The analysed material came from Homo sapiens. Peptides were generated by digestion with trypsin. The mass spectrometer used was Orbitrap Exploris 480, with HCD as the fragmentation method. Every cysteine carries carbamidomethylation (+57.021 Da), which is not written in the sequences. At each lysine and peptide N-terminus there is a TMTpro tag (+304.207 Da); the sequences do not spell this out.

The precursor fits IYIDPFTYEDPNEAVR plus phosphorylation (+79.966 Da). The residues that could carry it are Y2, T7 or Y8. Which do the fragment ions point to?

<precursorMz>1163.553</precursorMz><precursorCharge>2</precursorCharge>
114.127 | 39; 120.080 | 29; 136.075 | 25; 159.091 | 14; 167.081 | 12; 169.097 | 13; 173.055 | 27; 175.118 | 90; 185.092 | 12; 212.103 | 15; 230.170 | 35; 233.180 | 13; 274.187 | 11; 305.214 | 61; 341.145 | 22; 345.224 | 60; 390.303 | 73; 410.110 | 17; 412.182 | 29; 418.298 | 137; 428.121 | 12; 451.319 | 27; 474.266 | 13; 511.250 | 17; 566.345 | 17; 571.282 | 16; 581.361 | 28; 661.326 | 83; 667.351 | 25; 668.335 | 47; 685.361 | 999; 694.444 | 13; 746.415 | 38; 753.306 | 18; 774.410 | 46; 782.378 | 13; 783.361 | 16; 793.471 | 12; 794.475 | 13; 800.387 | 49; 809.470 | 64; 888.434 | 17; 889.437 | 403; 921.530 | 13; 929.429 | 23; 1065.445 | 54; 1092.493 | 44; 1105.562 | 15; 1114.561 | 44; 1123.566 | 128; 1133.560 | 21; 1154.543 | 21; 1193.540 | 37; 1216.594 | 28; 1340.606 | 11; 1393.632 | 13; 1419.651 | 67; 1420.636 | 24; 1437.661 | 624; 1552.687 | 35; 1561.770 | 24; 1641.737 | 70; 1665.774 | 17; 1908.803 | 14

Modification site Y2, peptide IY[Phospho]IDPFTYEDPNEAVR. Compatible with b2 at 661.326, b4 at 889.437 and y12 at 1437.661: Y2. Not compatible: T7. There is a fit between b2 at 661.326, b4 at 889.437 and y12 at 1437.661 and Y2, and none between b2 at 661.326, b4 at 889.437 and y12 at 1437.661 and Y8.

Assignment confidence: secure, 99%
Fragment matches: immonium F 120.080; immonium Y 136.075; y1 175.118; int(PN) 212.103; y2 274.187; intact tag 305.214; int(PNE) 341.145; y3 345.224; a1 390.303; int(PNEA) 412.182; b1 418.298; y4 474.266; int(PNEAV) 511.250; y5-NH3 571.282; b2 661.326; y6-H2O 667.351; y6-NH3 668.335; y6 685.361; a3 746.415; int(PFTYED) 753.306; b3 774.410; y7-H2O 782.378; y7-NH3 783.361; y7 800.387; b4 889.437; y8 929.429; y9 1092.493; a6 1105.562; precursor-H3PO4 2+ 1114.561; b6 1133.560; precursor-H2O 2+ 1154.543; y10 1193.540; b7-H2O 1216.594; y11 1340.606; y12-H2O 1419.651; y12-NH3 1420.636; y12 1437.661; y13 1552.687; b10 1641.737; y14 1665.774; y15 1908.803